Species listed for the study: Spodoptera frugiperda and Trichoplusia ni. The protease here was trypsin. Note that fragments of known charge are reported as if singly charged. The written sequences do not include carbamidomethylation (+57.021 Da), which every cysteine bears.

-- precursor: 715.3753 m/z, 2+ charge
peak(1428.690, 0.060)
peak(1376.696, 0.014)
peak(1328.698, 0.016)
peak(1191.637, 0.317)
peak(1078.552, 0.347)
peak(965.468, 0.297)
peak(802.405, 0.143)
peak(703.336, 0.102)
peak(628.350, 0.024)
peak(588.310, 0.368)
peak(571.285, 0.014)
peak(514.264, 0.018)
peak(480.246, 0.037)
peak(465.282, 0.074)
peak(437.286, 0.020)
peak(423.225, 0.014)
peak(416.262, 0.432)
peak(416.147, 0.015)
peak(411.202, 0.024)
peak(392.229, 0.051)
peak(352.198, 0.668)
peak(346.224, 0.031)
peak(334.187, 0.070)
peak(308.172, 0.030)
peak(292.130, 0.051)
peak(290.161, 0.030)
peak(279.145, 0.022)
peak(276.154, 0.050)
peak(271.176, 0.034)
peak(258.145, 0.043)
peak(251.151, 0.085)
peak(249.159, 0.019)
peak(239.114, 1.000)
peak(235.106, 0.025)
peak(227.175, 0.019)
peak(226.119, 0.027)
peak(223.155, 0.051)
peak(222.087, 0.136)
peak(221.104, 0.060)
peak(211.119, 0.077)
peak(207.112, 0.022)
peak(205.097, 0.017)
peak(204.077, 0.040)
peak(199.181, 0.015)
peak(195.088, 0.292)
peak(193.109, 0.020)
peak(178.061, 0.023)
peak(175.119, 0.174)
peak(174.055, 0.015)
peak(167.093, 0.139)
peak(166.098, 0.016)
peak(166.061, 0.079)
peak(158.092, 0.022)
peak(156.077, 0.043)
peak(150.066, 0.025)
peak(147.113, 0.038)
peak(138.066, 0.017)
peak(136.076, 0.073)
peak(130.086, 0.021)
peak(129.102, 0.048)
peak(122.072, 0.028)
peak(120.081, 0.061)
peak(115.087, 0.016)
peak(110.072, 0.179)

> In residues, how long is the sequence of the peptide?
Peptide length = 13 residues.

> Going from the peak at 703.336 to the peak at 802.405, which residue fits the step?
The residue matching the gap of 99.069 is valine (V), residue mass 99.068.

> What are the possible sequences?
THLLYVDGDGALR (very strong)

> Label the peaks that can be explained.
{"Imm-H": 110.07, "Imm-Y": 136.08, "y1-17": 158.09, "y1": 175.12, "internal LL-28": 199.18, "a2": 211.12, "b2-18": 221.10, "internal HL-28": 223.16, "internal LL": 227.18, "b2": 239.11, "internal HL": 251.15, "y2-17": 271.18, "b3-18": 334.19, "b3": 352.20, "y4": 416.26, "a4": 437.29, "b4": 465.28, "y5-17": 514.26, "y6-17": 571.29, "y6": 588.31, "b5": 628.35, "y7": 703.34, "y8": 802.41, "y9": 965.47, "y10": 1078.55, "y11": 1191.64, "y12": 1328.70}

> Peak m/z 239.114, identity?
That's b2 at m/z 239.114, in other words the first 2 residues (TH), charge 1+.

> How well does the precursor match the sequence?
Calculated m/z: 715.3753; error: -0.1 ppm.

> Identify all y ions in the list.
y1, y4, y6, y7, y8, y9, y10, y11 and y12.